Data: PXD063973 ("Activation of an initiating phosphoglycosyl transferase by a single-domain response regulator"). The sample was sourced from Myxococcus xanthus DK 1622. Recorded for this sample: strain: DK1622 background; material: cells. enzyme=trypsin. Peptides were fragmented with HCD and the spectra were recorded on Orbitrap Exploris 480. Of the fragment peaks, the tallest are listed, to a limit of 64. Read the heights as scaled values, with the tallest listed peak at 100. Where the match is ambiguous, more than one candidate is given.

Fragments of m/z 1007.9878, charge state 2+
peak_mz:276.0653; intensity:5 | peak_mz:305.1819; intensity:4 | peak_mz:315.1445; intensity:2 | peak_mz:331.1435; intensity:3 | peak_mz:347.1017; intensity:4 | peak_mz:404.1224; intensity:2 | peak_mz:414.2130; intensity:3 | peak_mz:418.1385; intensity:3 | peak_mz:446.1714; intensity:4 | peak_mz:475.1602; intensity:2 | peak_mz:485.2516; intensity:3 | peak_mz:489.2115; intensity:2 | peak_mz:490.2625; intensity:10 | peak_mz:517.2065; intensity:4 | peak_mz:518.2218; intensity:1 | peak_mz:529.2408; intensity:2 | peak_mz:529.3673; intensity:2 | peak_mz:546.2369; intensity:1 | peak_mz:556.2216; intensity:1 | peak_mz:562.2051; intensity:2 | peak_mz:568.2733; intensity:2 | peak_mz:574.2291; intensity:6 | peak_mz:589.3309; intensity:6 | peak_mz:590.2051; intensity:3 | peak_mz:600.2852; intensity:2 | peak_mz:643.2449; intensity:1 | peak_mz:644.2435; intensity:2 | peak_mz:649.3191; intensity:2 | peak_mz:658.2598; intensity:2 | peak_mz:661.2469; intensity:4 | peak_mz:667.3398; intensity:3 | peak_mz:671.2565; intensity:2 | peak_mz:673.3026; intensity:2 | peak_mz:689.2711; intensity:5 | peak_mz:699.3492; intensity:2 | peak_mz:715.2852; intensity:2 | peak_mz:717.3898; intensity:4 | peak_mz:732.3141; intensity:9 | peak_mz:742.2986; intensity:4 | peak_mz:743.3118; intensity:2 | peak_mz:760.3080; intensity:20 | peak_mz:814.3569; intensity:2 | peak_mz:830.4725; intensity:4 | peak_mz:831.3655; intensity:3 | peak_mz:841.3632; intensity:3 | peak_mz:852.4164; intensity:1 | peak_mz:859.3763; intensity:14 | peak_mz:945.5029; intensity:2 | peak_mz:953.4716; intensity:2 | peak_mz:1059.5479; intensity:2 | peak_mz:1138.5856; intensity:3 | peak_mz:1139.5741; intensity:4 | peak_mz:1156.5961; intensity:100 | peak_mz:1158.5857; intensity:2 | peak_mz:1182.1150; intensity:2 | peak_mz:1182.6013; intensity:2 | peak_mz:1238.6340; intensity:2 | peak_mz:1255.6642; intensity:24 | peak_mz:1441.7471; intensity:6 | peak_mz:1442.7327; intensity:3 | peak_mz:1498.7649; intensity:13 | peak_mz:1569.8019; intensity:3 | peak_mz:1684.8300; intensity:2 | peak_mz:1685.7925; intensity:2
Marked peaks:
y3 +TGK: 305.18
y5 +GQ: 490.26
y6 +V: 589.33
y7 +Q: 717.39
y8 +L: 830.47
y9 +D: 945.50
y10 +N: 1059.55
y11 +P: 1156.60
y12 +V: 1255.66
y13 +W: 1441.75
y14 +G: 1498.76
y15 +A: 1569.80
y16 +D: 1684.83
b3 +AVC(cam): 331.14
b4 +D: 446.17
b5 +A: 517.21
b6 +G: 574.23
b7 +W: 760.31
b8 +V: 859.38
y11-H2O: 1138.59
y11-NH3: 1139.57
y12-NH3: 1238.63
b6-H2O: 556.22
b7-H2O: 742.30
b8-H2O: 841.36
a5: 489.21
a6: 546.24
a7: 732.31
int(C(cam)D): 276.07
int(AGW): 315.14
int(C(cam)DA): 347.10
int(C(cam)DAG): 404.12
int(AGWV): 414.21
int(PNDLQ): 568.27
int(PNDLQV): 667.34
Rank 1: AVC(cam)DAGWVPNDLQVGQTGK, probability 99%
Mods: carbamidomethylation on C3
Elemental formula: C86H135N25O29S
Calculated monoisotopic mass: 2013.9578 Da
Precursor error: +1.6 ppm
Backbone bonds with an ion: 13 of 18
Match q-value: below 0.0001
Protein match: Electron transfer flavoprotein subunit alpha (etfA, Q1CZW7)
Position in protein: 237-255
Species: Myxococcus xanthus
Precursor neutral mass: 2013.961 Da